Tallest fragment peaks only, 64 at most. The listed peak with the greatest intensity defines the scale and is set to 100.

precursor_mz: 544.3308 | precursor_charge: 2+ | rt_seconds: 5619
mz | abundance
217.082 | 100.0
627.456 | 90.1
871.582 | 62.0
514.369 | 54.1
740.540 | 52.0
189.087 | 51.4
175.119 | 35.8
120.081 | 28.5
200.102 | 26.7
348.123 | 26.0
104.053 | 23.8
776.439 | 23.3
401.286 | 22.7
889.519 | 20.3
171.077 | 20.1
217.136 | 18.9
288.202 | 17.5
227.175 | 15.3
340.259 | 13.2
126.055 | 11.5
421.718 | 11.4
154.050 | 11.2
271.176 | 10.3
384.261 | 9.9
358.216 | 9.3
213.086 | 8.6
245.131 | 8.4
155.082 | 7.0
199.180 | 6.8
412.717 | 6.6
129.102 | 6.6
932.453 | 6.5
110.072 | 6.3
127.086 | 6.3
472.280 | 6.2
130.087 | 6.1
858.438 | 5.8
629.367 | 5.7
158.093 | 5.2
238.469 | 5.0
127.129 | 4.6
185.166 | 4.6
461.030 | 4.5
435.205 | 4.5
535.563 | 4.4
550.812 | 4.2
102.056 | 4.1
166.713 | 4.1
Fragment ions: b2 at 217.082 | y5 at 627.456 | y7 at 871.582 | y4 at 514.369 | y6 at 740.540 | a2 at 189.087 | y1 at 175.119 | b3 at 348.123 | M immonium at 104.053 | y3 at 401.286 | int. ML-CO at 217.136 | y2 at 288.202 | int. LL at 227.175 | int. LLL at 340.259 | y2-NH3 at 271.176 | y3-NH3 at 384.261 | int. MLL at 358.216 | int. ML at 245.131 | int. LL-CO at 199.180 | y1-NH3 at 158.093 | E immonium at 102.056
Sequence: SEMLLLLLR, 99%
Molecular formula: C49H90N12O13S
Monoisotopic mass: 1086.6471 Da
Mass error: -0.1 ppm
Matched intensity: 71%
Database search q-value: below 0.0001
Source protein: Integrator complex subunit 10 (INTS10, Q9NVR2)
Protein positions: 129-137
Protein's organism: Homo sapiens
Observed mass: 1086.647 Da

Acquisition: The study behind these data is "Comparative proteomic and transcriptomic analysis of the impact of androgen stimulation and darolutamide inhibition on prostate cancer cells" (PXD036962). The sample was taken from Homo sapiens. Sample details: strain: VCaP; material: prostate cancer cell line. The peptides result from digestion with trypsin. The peptide ions were fragmented by HCD; the mass spectrometer was Q Exactive Plus.